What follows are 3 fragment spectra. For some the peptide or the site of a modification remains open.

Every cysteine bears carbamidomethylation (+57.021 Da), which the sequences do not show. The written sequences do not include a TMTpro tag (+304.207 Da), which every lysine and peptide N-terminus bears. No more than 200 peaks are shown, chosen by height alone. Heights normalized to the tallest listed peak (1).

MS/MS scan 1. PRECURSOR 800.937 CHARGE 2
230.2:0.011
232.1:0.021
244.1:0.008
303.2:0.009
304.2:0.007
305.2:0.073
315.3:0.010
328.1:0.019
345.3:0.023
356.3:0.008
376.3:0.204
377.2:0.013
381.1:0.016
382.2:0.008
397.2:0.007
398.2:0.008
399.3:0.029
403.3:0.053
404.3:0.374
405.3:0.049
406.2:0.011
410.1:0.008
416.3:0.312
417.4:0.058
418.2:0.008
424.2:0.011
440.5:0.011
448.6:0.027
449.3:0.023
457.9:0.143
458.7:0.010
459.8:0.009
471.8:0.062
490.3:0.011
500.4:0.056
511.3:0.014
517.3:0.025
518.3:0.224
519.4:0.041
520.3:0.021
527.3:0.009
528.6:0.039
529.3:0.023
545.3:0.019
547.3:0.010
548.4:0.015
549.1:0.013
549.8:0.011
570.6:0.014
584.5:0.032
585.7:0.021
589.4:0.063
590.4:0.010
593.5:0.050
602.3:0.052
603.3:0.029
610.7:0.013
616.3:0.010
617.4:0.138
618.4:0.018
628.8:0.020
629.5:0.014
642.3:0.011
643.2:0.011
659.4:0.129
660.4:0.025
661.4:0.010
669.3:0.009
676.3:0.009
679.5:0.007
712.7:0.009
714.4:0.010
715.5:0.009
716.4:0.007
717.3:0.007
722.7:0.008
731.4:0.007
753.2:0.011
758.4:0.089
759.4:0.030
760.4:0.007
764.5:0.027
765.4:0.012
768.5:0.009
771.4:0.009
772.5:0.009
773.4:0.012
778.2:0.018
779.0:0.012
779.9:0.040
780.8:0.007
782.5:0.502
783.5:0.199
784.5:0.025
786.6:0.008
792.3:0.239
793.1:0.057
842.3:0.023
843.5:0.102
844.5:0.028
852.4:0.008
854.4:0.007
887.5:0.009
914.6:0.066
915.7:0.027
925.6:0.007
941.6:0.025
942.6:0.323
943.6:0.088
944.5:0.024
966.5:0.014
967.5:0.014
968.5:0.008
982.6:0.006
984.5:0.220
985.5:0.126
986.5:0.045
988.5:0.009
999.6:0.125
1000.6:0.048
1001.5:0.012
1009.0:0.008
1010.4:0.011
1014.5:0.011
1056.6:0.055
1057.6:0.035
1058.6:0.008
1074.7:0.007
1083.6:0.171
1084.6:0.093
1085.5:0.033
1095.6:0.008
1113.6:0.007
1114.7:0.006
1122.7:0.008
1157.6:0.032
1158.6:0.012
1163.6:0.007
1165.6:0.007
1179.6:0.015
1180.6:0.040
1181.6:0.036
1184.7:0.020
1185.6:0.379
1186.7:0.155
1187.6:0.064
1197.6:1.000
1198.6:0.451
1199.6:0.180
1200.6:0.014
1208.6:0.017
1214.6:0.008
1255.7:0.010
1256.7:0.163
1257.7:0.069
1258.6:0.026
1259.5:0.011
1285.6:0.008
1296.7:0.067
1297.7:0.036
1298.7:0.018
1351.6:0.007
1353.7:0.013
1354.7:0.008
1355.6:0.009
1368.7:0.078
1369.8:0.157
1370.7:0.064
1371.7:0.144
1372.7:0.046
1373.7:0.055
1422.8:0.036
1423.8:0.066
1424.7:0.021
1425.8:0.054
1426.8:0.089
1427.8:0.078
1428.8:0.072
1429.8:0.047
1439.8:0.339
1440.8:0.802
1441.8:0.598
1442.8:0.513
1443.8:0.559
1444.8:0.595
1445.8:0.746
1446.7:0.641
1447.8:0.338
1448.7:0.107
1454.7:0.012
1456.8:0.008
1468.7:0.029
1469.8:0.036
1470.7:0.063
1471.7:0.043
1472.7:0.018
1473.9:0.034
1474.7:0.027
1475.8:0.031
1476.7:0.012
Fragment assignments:
y12: 1197.6
y12 isotope: 1198.6
b9: 1185.6
b1: 404.3
b6: 942.6
y4: 416.3
parent-H2O++: 792.3
b2: 518.3
y10: 984.5
a1: 376.3
y11: 1083.6
b10: 1256.7
b11: 1369.8
b9 isotope: 1186.7
b3: 617.4
y7: 659.4
y10 isotope: 985.5
b7: 999.6
b5: 843.5
y11 isotope: 1084.6
b12: 1426.8
y8: 758.4
b6 isotope: 943.6
b12 isotope: 1427.8
b10 isotope: 1257.7
a6: 914.6
b11 isotope: 1370.7
a3: 589.4
y4 isotope: 417.4
b2-H2O: 500.4
b8: 1056.6
y6: 602.3
b1 isotope: 405.3
b7 isotope: 1000.6
b2 isotope: 519.4
y12-NH3: 1180.6
y12-NH3 isotope: 1181.6
b8 isotope: 1057.6
a9: 1157.6
y8 isotope: 759.4
y4-NH3: 399.3
b5 isotope: 844.5
y7 isotope: 660.4
y3: 345.3
y2: 232.1
b3 isotope: 618.4
Proposed sequence: VNVD[-18.0106]EVGGEALGR
Assignment confidence: 45%
Close rivals: VNVDE[-18.0106]VGGEALGR - 45%
Protein match: Hemoglobin subunit beta (HBB, P68871)
Location: 19-31

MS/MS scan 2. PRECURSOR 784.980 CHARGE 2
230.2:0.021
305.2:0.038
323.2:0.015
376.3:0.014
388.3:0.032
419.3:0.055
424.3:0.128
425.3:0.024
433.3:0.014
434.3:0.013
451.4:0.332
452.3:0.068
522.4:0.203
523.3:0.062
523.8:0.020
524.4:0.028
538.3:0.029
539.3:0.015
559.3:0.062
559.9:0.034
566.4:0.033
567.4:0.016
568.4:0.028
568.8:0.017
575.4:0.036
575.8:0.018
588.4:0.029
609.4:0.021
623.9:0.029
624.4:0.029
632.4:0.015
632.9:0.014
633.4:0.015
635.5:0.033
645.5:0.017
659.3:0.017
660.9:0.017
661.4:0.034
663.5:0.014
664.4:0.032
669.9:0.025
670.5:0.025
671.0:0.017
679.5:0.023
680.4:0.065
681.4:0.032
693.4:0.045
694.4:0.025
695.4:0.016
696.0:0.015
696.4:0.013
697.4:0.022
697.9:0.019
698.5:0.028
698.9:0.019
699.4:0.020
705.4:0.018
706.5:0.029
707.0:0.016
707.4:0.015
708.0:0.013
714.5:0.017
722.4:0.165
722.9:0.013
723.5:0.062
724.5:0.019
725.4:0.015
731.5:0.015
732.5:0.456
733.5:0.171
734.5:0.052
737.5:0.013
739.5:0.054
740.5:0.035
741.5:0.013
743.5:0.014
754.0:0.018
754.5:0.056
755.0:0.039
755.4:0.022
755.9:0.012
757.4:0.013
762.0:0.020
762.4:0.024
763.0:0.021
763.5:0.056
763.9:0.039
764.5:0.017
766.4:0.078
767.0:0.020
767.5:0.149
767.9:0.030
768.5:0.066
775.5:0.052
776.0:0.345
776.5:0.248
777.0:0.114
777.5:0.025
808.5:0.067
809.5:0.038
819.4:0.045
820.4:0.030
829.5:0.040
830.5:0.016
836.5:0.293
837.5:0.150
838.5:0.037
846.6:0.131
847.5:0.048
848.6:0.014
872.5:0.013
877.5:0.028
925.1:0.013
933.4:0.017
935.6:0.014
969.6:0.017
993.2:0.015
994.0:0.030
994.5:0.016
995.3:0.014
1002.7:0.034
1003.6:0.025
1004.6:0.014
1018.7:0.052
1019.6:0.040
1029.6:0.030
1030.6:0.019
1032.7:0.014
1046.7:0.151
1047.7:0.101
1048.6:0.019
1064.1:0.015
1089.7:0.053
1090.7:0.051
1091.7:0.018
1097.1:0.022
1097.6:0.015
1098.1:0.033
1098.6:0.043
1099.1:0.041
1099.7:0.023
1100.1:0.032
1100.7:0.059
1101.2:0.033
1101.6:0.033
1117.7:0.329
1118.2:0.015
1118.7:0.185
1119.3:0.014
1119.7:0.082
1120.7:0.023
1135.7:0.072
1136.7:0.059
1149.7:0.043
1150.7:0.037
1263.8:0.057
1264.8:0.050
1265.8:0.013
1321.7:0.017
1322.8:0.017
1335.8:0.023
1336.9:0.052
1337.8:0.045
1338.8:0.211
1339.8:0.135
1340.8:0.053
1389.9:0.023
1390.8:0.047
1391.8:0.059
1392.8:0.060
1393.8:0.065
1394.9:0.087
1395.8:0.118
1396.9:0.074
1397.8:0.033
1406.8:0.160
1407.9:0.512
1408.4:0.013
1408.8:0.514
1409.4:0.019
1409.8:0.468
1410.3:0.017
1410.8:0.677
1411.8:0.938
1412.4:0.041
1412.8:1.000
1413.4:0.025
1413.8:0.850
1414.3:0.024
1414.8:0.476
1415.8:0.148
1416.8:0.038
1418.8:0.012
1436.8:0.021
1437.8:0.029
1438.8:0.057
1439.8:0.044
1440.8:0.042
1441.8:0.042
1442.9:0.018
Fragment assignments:
y4: 732.5
parent-H2O++: 776.0
y1: 451.4
b7: 1117.7
b4: 836.5
y2: 522.4
y4 isotope: 733.5
b3: 722.4
b6: 1046.7
b4 isotope: 837.5
y5: 846.6
b6 isotope: 1047.7
y1 isotope: 452.3
y2 isotope: 523.3
b7-NH3: 1100.7
b1: 419.3
y5 isotope: 847.5
b4-NH3: 819.4
y7: 1149.7
y5-NH3: 829.5
y7 isotope: 1150.7
y6: 1002.7
b2: 566.4
y3: 635.5
b4-NH3 isotope: 820.4
b6-NH3: 1029.6
a2: 538.3
y6 isotope: 1003.6
b6-NH3 isotope: 1030.6
y5-NH3 isotope: 830.5
b2 isotope: 567.4
Proposed sequence: NFRNPLAK picked at isotope +1
Assignment confidence: 98%
Close rivals: none
Theoretical neutral mass: 1566.9491 Da
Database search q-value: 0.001
Protein match: Alpha-enolase (ENO1, P06733)
Location: 427-434

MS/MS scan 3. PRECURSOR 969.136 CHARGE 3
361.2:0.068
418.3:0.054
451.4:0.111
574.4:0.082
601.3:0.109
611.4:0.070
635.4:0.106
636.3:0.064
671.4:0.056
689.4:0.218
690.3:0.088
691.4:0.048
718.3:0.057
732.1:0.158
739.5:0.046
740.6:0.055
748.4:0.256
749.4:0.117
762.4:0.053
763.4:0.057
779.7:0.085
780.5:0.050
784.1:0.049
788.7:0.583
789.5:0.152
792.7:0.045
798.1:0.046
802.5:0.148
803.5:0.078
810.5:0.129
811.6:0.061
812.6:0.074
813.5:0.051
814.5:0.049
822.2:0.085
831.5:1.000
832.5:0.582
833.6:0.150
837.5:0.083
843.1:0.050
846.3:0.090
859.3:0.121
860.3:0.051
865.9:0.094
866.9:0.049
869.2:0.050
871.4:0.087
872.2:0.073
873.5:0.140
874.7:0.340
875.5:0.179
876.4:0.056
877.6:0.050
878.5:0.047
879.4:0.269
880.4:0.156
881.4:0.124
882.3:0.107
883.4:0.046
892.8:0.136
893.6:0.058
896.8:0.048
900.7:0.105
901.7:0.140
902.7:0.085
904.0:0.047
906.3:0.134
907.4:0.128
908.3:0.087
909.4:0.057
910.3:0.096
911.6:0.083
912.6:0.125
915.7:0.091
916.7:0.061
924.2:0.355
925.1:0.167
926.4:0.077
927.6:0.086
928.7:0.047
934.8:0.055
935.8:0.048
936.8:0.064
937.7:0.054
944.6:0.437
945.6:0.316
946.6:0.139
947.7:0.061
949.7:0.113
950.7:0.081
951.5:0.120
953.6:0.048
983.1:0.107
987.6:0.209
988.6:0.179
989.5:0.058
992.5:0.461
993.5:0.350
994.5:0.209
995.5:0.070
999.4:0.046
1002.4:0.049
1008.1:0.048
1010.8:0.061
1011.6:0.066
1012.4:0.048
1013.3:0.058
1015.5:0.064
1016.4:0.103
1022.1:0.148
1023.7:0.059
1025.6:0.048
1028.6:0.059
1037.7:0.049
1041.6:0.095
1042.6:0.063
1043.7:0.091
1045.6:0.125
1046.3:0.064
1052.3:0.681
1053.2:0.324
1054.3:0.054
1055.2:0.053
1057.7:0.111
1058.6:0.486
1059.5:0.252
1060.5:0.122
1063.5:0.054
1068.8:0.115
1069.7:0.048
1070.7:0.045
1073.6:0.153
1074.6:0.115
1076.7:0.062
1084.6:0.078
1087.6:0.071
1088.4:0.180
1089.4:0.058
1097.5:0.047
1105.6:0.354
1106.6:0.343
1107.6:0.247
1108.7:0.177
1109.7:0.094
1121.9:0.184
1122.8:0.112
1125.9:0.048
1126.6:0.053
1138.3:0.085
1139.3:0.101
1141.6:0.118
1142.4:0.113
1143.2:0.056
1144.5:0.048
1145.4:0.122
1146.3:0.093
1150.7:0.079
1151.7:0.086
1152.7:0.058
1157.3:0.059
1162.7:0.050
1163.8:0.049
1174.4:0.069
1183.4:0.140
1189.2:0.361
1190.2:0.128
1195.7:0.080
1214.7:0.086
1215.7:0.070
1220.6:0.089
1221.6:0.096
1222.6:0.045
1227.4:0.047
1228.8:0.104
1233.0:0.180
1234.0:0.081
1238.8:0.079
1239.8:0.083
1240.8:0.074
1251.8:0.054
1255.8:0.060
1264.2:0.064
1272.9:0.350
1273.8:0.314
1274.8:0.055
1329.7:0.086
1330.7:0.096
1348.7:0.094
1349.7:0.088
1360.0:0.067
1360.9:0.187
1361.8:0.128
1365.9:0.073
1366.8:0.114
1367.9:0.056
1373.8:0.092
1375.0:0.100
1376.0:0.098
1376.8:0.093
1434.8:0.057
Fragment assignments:
b16++: 1052.3
b10++: 788.7
y10: 1058.6
b13++: 924.2
b20++: 1272.9
b12++: 874.7
y10 isotope: 1059.5
y6: 689.4
y9: 987.6
b6: 1073.6
y7: 802.5
y8: 873.5
b6 isotope: 1074.6
b8: 1348.7
b7: 1220.6
y6 isotope: 690.3
b8 isotope: 1349.7
y12: 1214.7
y13: 1329.7
y5: 574.4
y7 isotope: 803.5
y12 isotope: 1215.7
y3: 361.2
b1: 418.3
Proposed sequence: IYDDDFFQNLDGVANALDNVDAR picked at isotope +1
Assignment confidence: 65%
Close rivals: IYDDDFFQ[+0.9840]NLDGVANALDNVDAR - 10%; IYDDDFFQN[+0.9840]LDGVANALDNVDAR - 10%; something else - 15%
Protein match: Ubiquitin-like modifier-activating enzyme 1 (UBA1, P22314)
Location: 559-581

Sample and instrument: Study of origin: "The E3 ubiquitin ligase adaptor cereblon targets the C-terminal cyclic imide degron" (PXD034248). Taxonomy: Homo sapiens. Digestion was done with trypsin. The method of fragmentation was CID. Expect fragment mass errors of up to 0.5 m/z.